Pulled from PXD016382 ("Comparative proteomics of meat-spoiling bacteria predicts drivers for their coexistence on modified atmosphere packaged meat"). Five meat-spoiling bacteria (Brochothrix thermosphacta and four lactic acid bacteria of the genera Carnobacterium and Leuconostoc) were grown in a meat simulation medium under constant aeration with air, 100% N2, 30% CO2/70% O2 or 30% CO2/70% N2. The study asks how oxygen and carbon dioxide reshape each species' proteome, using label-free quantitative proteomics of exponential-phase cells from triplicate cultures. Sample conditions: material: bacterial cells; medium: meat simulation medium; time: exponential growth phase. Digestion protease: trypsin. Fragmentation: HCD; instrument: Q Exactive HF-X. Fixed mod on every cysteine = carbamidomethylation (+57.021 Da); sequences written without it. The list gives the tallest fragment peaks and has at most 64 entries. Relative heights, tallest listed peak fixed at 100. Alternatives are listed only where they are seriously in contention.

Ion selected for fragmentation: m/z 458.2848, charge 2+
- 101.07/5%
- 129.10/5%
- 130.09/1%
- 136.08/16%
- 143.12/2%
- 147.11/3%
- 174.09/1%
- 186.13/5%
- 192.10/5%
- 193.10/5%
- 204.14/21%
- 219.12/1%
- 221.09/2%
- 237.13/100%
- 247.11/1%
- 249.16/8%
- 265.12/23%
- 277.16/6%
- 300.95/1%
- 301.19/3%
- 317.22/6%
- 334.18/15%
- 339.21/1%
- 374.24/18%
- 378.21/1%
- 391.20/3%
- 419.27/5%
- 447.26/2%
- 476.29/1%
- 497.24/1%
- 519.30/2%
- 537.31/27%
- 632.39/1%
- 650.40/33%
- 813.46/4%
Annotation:
* 130.09 = y1-NH3
* 147.11 = y1
* 204.14 = y2
* 301.19 = y3
Peptide matches:
  TSVTLLPGK 0.90
Mods: none
Formula: C41H74N10O13
Matched intensity: 8%
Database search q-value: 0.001
Neutral mass: 914.555 Da
Residues the ladder does not order: T1-L6